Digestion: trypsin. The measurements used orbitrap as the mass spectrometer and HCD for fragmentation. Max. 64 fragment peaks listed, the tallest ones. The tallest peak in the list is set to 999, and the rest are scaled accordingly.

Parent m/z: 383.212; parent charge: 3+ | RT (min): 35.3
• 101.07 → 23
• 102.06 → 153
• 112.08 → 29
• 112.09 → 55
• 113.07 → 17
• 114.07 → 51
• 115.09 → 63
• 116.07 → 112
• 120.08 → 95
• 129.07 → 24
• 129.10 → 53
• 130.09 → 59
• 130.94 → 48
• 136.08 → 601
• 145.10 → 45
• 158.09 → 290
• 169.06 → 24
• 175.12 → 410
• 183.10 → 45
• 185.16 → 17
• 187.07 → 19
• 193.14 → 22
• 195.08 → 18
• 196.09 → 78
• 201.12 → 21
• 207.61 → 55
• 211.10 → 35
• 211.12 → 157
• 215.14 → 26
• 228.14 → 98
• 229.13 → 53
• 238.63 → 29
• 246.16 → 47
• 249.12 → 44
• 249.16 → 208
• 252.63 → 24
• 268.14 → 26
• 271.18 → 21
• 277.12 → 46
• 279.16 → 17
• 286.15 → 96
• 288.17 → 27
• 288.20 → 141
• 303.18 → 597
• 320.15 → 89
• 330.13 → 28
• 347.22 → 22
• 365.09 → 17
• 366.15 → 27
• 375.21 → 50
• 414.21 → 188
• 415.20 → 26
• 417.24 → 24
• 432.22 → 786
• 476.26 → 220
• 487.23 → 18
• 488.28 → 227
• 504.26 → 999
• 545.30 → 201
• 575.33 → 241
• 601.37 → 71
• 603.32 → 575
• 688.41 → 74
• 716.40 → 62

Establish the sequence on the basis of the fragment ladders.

Precursor m/z 383.212 at 3+ works out to 1146.614 Da neutral mass.

The y series is read from the C-terminus and starts from water plus a proton (19.018):
y1 175.12: +156.10 = R
y2 246.16: +71.04 = A
y3 303.18: +57.02 = G
y4 432.22: +129.04 = E
y5 545.30: +113.08 = L/I
From the final y ion to the whole peptide (MH+): 602.32 = a stretch that the mass alone does not identify

We read the b series from the N-terminus, starting from a proton (1.007):
b2 228.14: +227.13 = a gap, perhaps A + R, or L/I + N, or Q + V
b3 375.21: +147.07 = F
b4 504.26: +129.05 = E
b5 603.32: +99.06 = V
b6 716.40: +113.08 = L/I

These singly charged ions give only part of the sequence: [227.13 Da]FEVLEGAR. L stands for leucine or isoleucine, which have the same mass.

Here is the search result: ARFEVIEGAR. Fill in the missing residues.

227.13: AR, 227.138 by calculation
Its calculated mass is 1146.615 Da, and the precursor gives 1146.614.

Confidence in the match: near certain, 99%
Fragment ions:
- y1, 175.12
- y2, 246.16
- y3, 303.18
- y4, 432.22
- y5, 545.30
- b2, 228.14
- b3, 375.21
- b4, 504.26
- b4^2+, 252.63
- b5, 603.32
- b6, 716.40
- y1-NH3, 158.09
- y2-NH3, 229.13
- y3-NH3, 286.15
- y4-H2O, 414.21
- y4-NH3, 415.20
- y4-H2O^2+, 207.61
- b2-NH3, 211.12
- b4-NH3, 487.23
- a3, 347.22
- a4, 476.26
- a5, 575.33
- a6, 688.41
- int GA-CO, 101.07
- int GA, 129.07
- int EG-H2O, 169.06
- int EG, 187.07
- int FE-CO, 249.12
- int FE, 277.12
- immonium E, 102.06
- immonium R-NH3, 112.09
- immonium F, 120.08